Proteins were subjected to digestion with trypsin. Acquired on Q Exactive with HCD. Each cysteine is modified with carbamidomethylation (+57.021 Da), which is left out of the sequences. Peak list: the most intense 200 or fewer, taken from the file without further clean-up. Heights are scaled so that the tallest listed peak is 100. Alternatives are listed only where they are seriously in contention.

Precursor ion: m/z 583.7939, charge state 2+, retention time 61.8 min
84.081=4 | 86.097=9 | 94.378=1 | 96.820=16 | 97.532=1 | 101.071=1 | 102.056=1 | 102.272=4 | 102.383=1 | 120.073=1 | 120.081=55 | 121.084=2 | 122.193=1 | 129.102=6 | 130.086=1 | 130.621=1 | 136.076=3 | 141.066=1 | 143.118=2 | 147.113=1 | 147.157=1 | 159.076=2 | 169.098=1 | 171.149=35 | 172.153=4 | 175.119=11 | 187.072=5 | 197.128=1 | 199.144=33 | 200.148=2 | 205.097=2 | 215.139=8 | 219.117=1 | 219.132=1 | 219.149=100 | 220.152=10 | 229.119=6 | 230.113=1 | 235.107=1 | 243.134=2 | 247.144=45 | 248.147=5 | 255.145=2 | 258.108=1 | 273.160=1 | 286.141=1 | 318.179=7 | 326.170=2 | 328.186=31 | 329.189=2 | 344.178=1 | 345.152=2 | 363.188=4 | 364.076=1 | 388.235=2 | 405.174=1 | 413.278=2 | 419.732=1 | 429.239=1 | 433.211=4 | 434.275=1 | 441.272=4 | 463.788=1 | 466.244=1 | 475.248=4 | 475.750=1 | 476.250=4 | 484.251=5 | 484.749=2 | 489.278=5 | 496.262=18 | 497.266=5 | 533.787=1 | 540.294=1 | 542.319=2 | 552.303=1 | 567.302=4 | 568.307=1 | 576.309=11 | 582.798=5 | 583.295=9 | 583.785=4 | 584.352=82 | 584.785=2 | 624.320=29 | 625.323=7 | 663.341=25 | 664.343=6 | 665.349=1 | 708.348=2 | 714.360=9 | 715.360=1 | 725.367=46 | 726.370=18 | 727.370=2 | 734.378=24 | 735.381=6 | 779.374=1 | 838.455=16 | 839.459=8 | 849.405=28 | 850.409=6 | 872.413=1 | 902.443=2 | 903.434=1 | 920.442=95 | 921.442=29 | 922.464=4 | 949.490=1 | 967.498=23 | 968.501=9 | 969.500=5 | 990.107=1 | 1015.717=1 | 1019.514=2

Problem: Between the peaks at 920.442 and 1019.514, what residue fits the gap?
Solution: A difference of 99.072 is observed; it matches valine (V), residue mass 99.068.

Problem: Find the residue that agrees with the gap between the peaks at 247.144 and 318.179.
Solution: Measured gap 71.035 versus residue mass 71.037: a match to alanine (A).

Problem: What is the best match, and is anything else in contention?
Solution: {"FVADASSTAAAR": "99%"}

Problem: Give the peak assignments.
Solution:
  120.081 immonium F
  121.084 immonium F isotope
  141.066 int. AS-H2O
  159.076 int. AS
  175.119 y1
  187.072 int. AD
  219.149 a2
  220.152 a2 isotope
  247.144 b2
  248.147 b2 isotope
  258.108 int. ADA
  286.141 int. VAD
  318.179 b3
  433.211 b4
  489.278 y5
  576.309 y6
  663.341 y7
  664.343 y7 isotope
  665.349 y7 2nd isotope
  734.378 y8
  735.381 y8 isotope
  849.405 y9
  850.409 y9 isotope
  920.442 y10
  921.442 y10 isotope
  1019.514 y11